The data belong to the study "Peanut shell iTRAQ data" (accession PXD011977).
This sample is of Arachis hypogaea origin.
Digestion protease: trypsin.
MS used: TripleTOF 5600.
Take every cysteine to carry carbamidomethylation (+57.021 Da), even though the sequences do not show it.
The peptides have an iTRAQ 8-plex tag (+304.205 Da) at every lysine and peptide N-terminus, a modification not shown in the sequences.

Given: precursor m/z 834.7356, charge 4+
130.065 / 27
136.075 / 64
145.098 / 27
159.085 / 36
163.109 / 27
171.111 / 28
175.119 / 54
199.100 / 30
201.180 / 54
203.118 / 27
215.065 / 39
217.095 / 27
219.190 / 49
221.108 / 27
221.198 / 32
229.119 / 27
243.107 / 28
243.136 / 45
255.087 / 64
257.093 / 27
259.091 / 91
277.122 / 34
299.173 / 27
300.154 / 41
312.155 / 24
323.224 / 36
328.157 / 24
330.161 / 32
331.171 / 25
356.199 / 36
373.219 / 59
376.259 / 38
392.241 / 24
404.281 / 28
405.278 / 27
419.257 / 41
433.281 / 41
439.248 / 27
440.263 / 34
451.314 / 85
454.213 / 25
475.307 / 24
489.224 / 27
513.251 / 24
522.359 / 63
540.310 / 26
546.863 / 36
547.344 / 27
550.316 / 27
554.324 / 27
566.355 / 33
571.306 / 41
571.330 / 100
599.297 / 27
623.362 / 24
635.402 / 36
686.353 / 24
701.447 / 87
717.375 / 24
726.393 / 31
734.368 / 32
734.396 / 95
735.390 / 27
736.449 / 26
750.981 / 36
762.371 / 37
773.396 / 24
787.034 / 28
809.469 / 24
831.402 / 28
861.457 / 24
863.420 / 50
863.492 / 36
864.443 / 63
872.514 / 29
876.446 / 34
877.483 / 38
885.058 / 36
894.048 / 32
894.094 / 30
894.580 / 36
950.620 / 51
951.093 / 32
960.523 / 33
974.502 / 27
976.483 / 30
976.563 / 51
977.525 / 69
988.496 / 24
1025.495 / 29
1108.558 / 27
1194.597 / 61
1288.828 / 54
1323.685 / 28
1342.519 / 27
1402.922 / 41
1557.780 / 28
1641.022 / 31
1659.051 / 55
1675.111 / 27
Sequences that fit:
1. QLNKPVIVASQLLESMIEYPTPTR, very strong, 99%
Formula: C136[13C]14H251N37[15N]2O43S | Explained intensity: 26% | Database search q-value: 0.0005 | From protein: Pyruvate kinase (Ahy_A02g005459, A0A445E6P7) | Residues: 363-386 | Protein's organism: Arachis hypogaea | Neutral mass: 3334.913 Da
Explained peaks:
ion	m/z
y(5)+	571.330
y(6)+	734.396
b(7)++	701.447
imm Y	136.075
y(10)+	1194.597
y(3)+	373.219
b(10)+	1659.051
y(1)+	175.119
b(6)+	1288.828
y(7)+	863.420
int. TPT	300.154
b(4)++	546.863
b(8)++	750.981
y(3)-NH3+	356.199
b(11)-H2O++	885.058
b(11)++	894.048
b(10)-H2O+	1641.022
a(1)+	405.278